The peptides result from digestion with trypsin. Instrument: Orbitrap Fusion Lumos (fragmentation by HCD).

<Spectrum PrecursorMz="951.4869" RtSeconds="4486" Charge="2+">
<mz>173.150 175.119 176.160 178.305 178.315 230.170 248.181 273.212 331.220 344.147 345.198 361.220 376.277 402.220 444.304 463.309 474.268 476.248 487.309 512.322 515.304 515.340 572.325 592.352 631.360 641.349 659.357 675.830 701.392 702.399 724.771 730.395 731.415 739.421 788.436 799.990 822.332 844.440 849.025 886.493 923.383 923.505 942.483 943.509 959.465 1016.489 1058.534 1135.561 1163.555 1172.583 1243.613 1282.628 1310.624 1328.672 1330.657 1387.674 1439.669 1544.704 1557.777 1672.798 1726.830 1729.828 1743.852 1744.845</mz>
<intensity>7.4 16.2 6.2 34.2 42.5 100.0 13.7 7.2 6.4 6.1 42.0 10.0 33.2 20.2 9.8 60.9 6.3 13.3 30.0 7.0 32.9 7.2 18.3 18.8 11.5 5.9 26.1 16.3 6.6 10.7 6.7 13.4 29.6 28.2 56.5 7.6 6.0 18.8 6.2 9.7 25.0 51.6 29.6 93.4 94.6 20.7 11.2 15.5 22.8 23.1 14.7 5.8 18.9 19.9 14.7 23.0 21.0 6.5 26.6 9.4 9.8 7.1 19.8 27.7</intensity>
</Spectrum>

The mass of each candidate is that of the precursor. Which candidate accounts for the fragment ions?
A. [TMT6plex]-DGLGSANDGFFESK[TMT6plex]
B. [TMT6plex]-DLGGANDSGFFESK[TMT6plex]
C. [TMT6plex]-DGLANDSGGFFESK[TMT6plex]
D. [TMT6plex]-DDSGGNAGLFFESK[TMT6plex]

A, [TMT6plex]-DGLGSANDGFFESK[TMT6plex].

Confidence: 0.99
Matched peaks: 230.170 -> whole tag; 345.198 -> b_1; 376.277 -> y_1; 402.220 -> b_2; 463.309 -> y_2; 487.309 -> a_3; 515.304 -> b_3; 572.325 -> b_4; 592.352 -> y_3; 631.360 -> a_5; 641.349 -> b_5-H2O; 659.357 -> b_5; 702.399 -> a_6; 730.395 -> b_6; 739.421 -> y_4; 844.440 -> b_7; 886.493 -> y_5; 942.483 -> prec-H2O^2; 943.509 -> y_6; 959.465 -> b_8; 1016.489 -> b_9; 1058.534 -> y_7; 1135.561 -> a_10; 1163.555 -> b_10; 1172.583 -> y_8; 1243.613 -> y_9; 1282.628 -> a_11; 1310.624 -> b_11; 1330.657 -> y_10; 1387.674 -> y_11; 1439.669 -> b_12; 1557.777 -> y_13